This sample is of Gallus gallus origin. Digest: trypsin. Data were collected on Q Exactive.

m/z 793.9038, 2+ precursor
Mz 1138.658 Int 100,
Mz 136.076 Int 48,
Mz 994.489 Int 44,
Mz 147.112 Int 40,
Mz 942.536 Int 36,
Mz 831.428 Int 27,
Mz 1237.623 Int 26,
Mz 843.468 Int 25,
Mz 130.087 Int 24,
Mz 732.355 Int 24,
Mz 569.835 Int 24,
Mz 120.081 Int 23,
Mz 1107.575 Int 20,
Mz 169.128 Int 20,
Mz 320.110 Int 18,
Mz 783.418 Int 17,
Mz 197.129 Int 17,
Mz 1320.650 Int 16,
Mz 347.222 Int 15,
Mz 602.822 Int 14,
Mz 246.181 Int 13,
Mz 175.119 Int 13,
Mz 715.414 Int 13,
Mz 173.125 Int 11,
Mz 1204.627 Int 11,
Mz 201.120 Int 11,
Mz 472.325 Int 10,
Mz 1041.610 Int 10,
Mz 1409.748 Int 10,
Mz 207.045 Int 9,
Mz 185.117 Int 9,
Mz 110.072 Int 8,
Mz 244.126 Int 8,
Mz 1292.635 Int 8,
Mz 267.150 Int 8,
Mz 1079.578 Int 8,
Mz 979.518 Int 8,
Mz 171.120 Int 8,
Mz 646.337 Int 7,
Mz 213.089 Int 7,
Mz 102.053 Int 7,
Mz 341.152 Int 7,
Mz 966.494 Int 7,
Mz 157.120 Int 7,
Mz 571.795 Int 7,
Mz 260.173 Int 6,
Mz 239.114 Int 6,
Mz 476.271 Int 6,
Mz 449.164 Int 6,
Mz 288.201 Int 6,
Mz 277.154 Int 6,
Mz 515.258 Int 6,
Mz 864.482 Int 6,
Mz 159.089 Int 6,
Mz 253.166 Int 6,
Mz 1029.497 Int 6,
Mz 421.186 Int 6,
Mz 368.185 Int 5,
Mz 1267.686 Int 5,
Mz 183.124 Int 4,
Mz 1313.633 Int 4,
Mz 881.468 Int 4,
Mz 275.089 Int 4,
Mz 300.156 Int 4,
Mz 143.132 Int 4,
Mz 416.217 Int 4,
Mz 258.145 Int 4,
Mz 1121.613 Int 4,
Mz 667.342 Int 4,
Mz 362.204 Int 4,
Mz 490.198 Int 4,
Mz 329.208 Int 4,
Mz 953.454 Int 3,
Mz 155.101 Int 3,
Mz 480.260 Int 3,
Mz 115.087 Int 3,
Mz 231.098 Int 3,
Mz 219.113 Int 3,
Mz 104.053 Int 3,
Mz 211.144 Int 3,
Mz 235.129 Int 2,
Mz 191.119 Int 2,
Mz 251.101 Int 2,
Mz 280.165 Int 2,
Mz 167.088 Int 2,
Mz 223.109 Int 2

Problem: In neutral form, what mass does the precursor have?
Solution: By the relation M = (m/z − 1.00728) × 2, M is 1585.793 Da.

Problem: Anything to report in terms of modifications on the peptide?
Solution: Yes, the peptide has methylthio (MMTS) blocking on C1.

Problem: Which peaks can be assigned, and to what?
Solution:
175.12 → y1 +R
288.20 → y2 +I
472.33 → y4 +IA
715.41 → y6 +QD
843.47 → y7 +Q
942.54 → y8 +V
1041.61 → y9 +V
1138.66 → y10 +P
569.84 → y10(2+)
320.11 → b3 +C[Methylthio]GL
300.16 → internal-GLE
667.34 → internal-PVVQQD

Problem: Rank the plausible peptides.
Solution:
1. C[Methylthio]GLEPVVQQDIAIR [firm]